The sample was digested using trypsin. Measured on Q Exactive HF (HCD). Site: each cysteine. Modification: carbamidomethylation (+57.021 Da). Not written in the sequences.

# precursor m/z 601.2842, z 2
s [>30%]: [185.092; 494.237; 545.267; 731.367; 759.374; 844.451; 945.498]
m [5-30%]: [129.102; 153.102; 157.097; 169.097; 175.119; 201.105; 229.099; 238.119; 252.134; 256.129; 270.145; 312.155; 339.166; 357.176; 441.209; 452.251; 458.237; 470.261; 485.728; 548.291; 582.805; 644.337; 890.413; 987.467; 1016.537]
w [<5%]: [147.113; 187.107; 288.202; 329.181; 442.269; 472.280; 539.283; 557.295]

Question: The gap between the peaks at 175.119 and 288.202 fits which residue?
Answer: The match is leucine or isoleucine (L/I): gap 113.083, residue mass 113.084.

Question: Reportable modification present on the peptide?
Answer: None to report.

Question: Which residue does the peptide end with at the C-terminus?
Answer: Arginine, symbol R.

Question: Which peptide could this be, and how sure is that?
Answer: VDPMNNNEIR
How sure: firm

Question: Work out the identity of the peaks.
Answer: y1 at 175.12; y2 at 288.20; y6 at 759.37; y7 at 890.41; y8 at 987.47; y8++ at 494.24; b3 at 312.16; y8-NH3++ at 485.73; a2 at 187.11

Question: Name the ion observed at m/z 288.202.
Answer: m/z: 288.202 | Ion: y2 | Description: the last 2 residues (IR), charge 1+

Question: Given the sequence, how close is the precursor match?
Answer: The theoretical value, m/z 601.2851, yields a relative error of -1.6 ppm.

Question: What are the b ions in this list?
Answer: b3.

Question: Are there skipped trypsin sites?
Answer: None were missed.